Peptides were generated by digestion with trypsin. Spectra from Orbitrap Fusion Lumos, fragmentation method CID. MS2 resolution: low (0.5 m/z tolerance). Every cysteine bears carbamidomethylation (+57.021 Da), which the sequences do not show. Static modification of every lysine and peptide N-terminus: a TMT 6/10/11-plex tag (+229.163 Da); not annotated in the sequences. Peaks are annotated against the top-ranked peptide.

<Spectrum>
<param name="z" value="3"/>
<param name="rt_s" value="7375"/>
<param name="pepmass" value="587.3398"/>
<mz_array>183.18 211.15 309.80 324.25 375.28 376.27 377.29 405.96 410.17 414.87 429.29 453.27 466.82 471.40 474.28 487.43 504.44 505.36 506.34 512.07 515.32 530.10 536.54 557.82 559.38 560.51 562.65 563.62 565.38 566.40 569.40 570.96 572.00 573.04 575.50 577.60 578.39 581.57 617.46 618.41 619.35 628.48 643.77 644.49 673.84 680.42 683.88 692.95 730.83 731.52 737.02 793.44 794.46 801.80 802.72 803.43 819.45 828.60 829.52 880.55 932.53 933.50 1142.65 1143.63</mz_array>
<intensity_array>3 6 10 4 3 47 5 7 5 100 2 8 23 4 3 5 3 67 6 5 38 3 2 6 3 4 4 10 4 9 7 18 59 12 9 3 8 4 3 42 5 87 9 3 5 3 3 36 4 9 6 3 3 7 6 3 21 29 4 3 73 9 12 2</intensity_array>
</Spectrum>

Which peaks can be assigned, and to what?
376.27 -> y1, 505.36 -> y2, 618.41 -> y3, 309.80 -> y3++, 731.52 -> y4, 828.60 -> y5, 414.87 -> y5++, 471.40 -> y6++, 429.29 -> b2, 617.46 -> b4, 819.45 -> b6, 932.53 -> b7, 466.82 -> b7++, 515.32 -> b8++, 1142.65 -> b9, 572.00 -> b9++, 628.48 -> b10++, 692.95 -> b11++, 487.43 -> y2-H2O, 683.88 -> b11-H2O++, 377.29 -> y1 isotope, 829.52 -> y5 isotope, 933.50 -> b7 isotope

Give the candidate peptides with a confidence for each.
1. QAMGSDLPIIEK | 0.99